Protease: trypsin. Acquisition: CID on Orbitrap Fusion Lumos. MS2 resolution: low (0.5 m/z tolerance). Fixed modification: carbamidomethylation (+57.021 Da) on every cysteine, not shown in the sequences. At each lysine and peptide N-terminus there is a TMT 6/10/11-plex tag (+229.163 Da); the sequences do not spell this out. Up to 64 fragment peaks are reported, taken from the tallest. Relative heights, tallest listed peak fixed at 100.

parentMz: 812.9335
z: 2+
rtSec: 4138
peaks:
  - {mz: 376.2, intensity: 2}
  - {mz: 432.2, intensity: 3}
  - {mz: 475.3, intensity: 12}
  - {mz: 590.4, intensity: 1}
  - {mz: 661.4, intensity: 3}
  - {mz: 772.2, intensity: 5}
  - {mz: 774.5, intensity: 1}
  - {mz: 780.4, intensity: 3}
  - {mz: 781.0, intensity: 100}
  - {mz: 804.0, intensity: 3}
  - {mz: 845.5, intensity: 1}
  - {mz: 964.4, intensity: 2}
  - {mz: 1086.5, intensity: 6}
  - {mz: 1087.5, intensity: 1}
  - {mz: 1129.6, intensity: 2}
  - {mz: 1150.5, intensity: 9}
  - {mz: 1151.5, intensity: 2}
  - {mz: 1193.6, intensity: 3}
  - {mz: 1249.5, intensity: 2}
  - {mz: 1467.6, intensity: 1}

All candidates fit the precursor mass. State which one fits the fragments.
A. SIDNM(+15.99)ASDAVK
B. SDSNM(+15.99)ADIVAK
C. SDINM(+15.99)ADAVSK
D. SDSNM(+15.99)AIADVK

D, sequence SDSNM(+15.99)AIADVK.

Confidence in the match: 0.99
Peak labels:
475.3 → y2
1150.5 → b9
804.0 → precursor-H2O^2+
780.4 → b5
432.2 → b2
661.4 → y4
1193.6 → y9
376.2 → y1
964.4 → b7
1151.5 → b9 isotope
590.4 → y3
845.5 → y6